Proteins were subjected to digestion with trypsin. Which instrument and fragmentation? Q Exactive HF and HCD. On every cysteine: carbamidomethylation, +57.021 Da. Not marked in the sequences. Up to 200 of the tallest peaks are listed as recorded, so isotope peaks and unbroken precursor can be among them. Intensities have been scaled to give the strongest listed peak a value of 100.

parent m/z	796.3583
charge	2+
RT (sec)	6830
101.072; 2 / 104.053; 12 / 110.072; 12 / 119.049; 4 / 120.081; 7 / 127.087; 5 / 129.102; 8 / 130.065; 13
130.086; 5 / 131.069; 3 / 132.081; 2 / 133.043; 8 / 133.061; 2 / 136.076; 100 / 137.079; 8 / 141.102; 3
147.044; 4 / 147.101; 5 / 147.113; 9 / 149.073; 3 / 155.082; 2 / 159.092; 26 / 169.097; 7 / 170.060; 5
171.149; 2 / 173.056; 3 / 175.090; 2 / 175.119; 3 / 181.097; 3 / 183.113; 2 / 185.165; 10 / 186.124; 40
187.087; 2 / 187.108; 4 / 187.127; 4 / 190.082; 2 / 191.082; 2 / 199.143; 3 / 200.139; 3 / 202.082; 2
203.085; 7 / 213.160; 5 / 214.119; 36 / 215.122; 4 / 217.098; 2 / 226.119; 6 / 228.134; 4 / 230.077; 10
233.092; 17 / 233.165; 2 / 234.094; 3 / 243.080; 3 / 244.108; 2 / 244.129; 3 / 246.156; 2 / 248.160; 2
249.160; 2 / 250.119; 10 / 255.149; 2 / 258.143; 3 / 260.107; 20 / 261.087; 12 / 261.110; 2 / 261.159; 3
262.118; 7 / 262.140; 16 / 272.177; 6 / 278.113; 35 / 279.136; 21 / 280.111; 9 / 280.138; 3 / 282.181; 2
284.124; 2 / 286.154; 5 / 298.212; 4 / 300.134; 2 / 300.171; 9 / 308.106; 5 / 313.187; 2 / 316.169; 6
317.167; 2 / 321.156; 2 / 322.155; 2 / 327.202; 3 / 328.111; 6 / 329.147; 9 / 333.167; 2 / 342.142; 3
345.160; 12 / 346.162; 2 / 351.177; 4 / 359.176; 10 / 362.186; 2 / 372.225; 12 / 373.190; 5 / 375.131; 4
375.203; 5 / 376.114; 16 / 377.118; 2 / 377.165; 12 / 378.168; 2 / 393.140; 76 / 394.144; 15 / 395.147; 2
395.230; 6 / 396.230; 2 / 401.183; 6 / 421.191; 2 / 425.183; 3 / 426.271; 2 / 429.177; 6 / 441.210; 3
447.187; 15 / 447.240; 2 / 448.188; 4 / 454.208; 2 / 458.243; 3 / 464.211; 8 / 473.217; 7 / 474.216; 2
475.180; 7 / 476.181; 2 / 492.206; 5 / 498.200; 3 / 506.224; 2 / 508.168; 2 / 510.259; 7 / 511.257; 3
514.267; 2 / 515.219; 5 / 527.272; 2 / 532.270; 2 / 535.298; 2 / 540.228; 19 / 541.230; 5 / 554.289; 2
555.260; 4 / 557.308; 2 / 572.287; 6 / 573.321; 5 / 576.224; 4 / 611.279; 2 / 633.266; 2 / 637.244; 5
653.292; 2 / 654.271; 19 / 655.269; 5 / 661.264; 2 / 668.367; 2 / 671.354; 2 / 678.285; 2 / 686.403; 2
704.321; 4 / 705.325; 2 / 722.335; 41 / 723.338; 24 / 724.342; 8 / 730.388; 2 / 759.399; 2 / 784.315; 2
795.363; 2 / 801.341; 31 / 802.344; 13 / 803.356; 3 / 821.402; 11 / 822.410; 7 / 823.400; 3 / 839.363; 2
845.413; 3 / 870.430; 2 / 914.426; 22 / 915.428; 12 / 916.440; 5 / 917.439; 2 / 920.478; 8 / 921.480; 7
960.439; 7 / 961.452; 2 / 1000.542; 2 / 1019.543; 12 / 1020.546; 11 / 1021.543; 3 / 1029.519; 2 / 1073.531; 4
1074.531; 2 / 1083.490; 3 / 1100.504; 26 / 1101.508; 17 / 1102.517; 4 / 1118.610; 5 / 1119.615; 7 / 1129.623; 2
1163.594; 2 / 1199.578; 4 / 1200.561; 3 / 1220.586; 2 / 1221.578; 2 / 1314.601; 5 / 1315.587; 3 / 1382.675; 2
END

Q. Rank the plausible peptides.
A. YNDVWLFNYDDK [99%]

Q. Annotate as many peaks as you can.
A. imm(Y) (136.08) | b3 (393.14) | b2 (278.11) | y6 (801.34) | imm(W) (159.09) | y8 (1100.50) | y7 (914.43) | y4 (540.23) | y5 (654.27) | y8 13C (1101.51) | b3-17 (376.11) | y2 (262.14) | b3 13C (394.14) | y6 13C (802.34) | y7 13C (915.43) | b2-17 (261.09) | y3 (377.17) | internal-ND (230.08) | a2 (250.12) | y1 (147.11) | internal-NDV (329.15) | internal-WL (300.17) | a4 (464.21) | y1-18 (129.10) | imm(Y) 13C (137.08) | imm(F) (120.08) | b4-17 (475.18) | internal-FN (262.12) | internal-WL-28 (272.18) | internal-DVW (401.18) | y7 13C2 (916.44) | b4 (492.21) | y4 13C (541.23) | y1-17 (130.09) | internal-VW (286.15) | y5 13C (655.27) | y5-17 (637.24) | internal-LFN (375.20) | y10 (1314.60) | y9 (1199.58) | b3-18 (375.13) | y8 13C2 (1102.52) | y2-18 (244.13) | internal-LF (261.16) | internal-FNY (425.18) | y3 13C (378.17) | internal-LF-28 (233.17) | internal-DVWL (514.27) | internal-NYDD (508.17) | b5-17 (661.26) | b5 (678.29) | y6-17 (784.32) | internal-ND-28 (202.08) | b3-17 13C (377.12) | b4-17 13C (476.18) | b3 13C2 (395.15) | internal-WLF (447.24) | y7 13C3 (917.44)